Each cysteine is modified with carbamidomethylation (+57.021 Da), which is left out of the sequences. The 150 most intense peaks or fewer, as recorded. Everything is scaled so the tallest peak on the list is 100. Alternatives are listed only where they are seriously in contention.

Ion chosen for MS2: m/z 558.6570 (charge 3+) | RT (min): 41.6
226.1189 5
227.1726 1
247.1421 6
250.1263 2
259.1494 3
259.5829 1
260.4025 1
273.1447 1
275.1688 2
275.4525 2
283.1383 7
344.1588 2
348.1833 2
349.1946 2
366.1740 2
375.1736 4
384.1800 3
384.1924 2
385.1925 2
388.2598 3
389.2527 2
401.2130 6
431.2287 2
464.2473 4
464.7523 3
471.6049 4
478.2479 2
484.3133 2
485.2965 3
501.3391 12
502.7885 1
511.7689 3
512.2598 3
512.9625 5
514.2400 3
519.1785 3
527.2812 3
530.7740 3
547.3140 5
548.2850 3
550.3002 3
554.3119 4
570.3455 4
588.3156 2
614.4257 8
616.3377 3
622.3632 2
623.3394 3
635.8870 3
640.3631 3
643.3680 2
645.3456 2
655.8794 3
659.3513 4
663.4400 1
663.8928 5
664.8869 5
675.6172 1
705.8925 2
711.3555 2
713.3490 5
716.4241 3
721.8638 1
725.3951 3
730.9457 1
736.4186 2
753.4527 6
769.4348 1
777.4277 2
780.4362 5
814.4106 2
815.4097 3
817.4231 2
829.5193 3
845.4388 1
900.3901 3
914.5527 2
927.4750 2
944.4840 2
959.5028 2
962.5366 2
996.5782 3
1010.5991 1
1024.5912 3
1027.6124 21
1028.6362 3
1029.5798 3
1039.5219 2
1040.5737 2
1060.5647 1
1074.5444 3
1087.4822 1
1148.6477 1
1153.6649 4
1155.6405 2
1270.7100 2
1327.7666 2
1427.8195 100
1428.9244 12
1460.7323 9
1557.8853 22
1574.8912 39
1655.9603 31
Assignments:
- y2, 275.1688
- y3, 388.2598
- y4, 501.3391
- y5, 614.4257
- y7, 829.5193
- y9, 1027.6124
- y12^2, 663.8928
- y13, 1427.8195
- y14, 1574.8912
- b2, 247.1421
- b8, 845.4388
- b9, 959.5028
- b10^2, 530.7740
- y4-NH3, 484.3133
- y9-NH3, 1010.5991
- y13-NH3^2, 705.8925
- y14-NH3, 1557.8853
- internal TGNK, 401.2130
- internal PTNTI, 527.2812
- internal PTNTIL, 640.3631
Peptide candidates:
* VFTGNKPTNTILIQK (0.99)
Mods: none
Chemical formula: C76H128N20O22
Bond coverage: 10 of 14
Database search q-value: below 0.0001
Protein's organism: Flavobacterium johnsoniae
Residues whose order the peaks leave open: G4-K6, P7-T8, Q14-K15

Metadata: The origin of the sample is Flavobacterium johnsoniae. enzyme=trypsin. The measurements were made on timsTOF Pro.